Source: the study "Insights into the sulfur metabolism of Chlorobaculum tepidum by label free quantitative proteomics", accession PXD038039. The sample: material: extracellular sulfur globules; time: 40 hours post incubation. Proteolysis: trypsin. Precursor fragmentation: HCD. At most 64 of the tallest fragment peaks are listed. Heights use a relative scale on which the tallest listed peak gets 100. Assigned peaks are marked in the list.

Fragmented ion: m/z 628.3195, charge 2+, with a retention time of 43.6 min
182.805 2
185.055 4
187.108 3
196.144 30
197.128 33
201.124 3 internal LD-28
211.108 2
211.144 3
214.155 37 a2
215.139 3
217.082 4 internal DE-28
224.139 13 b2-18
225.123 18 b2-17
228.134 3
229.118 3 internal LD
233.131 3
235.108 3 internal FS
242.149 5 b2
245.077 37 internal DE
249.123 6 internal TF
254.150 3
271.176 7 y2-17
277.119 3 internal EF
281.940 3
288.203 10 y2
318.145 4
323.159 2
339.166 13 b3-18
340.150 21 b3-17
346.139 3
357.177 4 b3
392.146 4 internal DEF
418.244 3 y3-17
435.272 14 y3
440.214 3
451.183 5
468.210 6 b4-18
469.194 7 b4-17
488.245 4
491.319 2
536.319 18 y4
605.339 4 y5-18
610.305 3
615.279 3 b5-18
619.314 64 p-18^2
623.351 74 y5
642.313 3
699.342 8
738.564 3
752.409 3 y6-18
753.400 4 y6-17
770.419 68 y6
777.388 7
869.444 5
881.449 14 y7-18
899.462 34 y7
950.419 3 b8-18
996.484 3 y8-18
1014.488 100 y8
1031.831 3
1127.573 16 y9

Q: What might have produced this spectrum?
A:
* QLDEFSTFIR (prob. 0.99)